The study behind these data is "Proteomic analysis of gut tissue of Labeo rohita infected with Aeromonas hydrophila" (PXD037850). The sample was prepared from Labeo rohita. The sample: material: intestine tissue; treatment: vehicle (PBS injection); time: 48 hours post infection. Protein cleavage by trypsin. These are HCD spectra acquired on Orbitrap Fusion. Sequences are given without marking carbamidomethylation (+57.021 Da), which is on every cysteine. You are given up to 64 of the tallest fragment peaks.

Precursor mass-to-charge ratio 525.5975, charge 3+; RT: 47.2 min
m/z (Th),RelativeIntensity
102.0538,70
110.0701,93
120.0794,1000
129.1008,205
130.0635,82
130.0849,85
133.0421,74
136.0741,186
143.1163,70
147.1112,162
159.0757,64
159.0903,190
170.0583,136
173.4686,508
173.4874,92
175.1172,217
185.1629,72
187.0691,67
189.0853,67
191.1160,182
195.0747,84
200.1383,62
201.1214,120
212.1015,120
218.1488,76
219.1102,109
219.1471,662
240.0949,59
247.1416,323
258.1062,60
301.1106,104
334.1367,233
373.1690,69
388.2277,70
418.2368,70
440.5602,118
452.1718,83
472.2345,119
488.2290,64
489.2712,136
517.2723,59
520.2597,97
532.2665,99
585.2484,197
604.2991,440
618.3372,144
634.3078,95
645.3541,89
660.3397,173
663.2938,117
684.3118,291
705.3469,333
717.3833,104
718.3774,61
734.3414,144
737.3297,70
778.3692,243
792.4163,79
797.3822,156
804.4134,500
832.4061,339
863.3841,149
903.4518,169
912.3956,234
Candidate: KEDPDVLCLQETK (90%)
PTMs: only the fixed ones | Explained intensity: 15% | Bonds covered: 6 of 12 | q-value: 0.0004 | Protein: DNA-(Apurinic or apyrimidinic site) endonuclease (H4Q32_021898, A0ABQ8MRV7) | Taxon: Labeo rohita | Neutral mass: 1573.771 Da | Order not shown by the fragments: K1-D3, P4-D5, L9-T12
Peak annotations: {"imm E": 102.0538, "y1-H2O": 129.1008, "y1-NH3": 130.0849, "imm C(cam)": 133.0421, "y1": 147.1112, "b3": 373.1690, "y4-NH3": 488.2290, "b5": 585.2484, "y5": 618.3372, "b6": 684.3118, "y6": 778.3692}